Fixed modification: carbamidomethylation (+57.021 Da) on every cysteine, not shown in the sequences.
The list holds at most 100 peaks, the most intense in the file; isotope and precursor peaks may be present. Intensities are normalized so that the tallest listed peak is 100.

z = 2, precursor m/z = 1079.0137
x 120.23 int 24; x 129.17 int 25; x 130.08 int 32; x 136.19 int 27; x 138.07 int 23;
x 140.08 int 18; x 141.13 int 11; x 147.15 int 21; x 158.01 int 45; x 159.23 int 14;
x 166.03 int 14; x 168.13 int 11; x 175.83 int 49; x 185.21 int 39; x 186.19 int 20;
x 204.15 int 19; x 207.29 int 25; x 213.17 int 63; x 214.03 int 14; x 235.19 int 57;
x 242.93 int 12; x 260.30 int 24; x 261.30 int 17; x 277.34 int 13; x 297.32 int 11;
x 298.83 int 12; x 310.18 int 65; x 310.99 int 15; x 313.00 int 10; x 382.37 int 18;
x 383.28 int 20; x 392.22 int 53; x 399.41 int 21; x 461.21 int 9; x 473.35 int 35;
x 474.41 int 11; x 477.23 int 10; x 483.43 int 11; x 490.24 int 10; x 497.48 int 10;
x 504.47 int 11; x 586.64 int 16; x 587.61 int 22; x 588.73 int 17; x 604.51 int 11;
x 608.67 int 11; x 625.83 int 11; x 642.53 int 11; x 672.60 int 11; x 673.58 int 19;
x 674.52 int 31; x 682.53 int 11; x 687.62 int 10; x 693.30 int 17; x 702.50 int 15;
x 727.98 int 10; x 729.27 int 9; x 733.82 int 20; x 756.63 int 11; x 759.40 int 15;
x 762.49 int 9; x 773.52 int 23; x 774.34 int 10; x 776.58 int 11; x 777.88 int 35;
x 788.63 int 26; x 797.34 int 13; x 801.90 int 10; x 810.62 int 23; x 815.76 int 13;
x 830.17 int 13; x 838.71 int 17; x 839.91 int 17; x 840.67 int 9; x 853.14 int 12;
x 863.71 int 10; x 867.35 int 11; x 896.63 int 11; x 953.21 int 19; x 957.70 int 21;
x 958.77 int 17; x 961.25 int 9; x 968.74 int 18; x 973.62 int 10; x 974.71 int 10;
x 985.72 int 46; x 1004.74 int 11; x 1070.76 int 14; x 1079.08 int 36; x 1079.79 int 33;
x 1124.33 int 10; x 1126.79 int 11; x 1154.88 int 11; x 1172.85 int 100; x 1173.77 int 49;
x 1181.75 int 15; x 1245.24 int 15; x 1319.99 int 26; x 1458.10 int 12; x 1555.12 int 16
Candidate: VLFEDPHFPATDDSLYYK (0.99)
Elemental formula: C102H141N21O31 | Calculated mass: 2156.0102 Da | Error: +1.2 ppm | Backbone bonds with an ion: 11 of 17 | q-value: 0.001 | Order not shown by the fragments: V1-L2, F3-D5, P9-A10, T11-D12, S14-L15
Labelled peaks:
| m/z | ion |
|---|---|
| 120.23 | imm(F) |
| 136.19 | imm(Y) |
| 147.15 | y1 |
| 185.21 | a2 |
| 213.17 | b2 |
| 310.18 | y2 |
| 473.35 | y3 |
| 474.41 | y3 13C |
| 586.64 | y4 or b5-H2O |
| 604.51 | b5 |
| 673.58 | y5 |
| 729.27 | y12++ |
| 788.63 | y6 |
| 810.62 | a7 |
| 838.71 | b7 |
| 957.70 | a8 |
| 985.72 | b8 |
| 1004.74 | y8 |
| 1172.85 | y10 |
| 1173.77 | y10 13C |
| 1319.99 | y11 |

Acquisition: The sample under study is from Sus scrofa domesticus. Proteomics of seminal plasma extracellular vesicles from boars with extremely high or low sperm motility, to find protein biomarkers related to sperm motility. Twelve boars were studied, six per motility group. Sample details: strain: Yorkshire; material: seminal plasma extracellular vesicles; extract: ultracentrifugation-isolated vesicles, urea lysis, FASP trypsin digest. Digestion enzyme: trypsin. Instrument: Orbitrap Fusion; fragmentation: HCD. Fragment masses are of low resolution, good to about 0.5 m/z.